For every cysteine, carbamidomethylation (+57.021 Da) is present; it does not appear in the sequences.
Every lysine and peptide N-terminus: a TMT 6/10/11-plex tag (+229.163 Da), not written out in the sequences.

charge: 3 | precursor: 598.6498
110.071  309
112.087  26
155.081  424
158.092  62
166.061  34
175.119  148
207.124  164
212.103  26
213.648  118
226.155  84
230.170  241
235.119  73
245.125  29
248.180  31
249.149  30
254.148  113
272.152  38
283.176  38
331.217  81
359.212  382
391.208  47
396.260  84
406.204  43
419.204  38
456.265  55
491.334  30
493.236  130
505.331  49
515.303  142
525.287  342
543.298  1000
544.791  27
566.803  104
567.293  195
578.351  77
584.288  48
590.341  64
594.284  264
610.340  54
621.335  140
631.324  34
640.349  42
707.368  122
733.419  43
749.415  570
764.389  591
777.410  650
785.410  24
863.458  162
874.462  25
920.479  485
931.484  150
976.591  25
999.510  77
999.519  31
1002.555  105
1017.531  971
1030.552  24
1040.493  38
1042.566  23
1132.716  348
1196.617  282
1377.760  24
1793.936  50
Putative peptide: EPSPHPGVGLTSGSSR, probability 99%
PTMs: only the fixed ones | Molecular formula: C73[13C]4H125N22[15N]O26 | Monoisotopic mass: 1792.9271 Da | Precursor mass error: +0.3 ppm | Bonds covered: 13 of 15 | From protein: Beta/gamma crystallin domain-containing protein 2 (CRYBG2, Q8N1P7) | Protein's organism: Homo sapiens | Precursor neutral mass: 1792.928 Da
Fragment assignments: {"y1": 175.119, "y4": 406.204, "y5": 493.236, "y6": 594.284, "y7": 707.368, "y8": 764.389, "y9": 863.458, "y10": 920.479, "y11": 1017.531, "b1": 359.212, "b2": 456.265, "b3": 543.298, "b4": 640.349, "b5": 777.410, "b6": 874.462, "b7": 931.484, "b8": 1030.552, "y1-NH3": 158.092, "y2-NH3": 245.125, "y11-H2O": 999.519, "b3-H2O": 525.287, "a1": 331.217, "a3": 515.303, "a5": 749.415, "a8": 1002.555, "precursor": 1793.936, "internal-PG": 155.081, "internal-PH-CO": 207.124, "internal-PH": 235.119, "internal-PGV": 254.148, "internal-HPGV": 391.208, "internal-PSPH": 419.204, "imm(H)": 110.071, "imm(R-NH3)": 112.087, "tag ion": 230.170}

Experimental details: Species: Homo sapiens. Experimental condition: material: esophageal biopsy; multiplexed: Barrett's esophagus, paired adjacent normal and non-Barrett's control biopsies. Digestion enzyme: trypsin. The mass spectrometer was Q Exactive HF-X. Where isotope peaks gave a fragment's charge, it was converted to its singly charged m/z.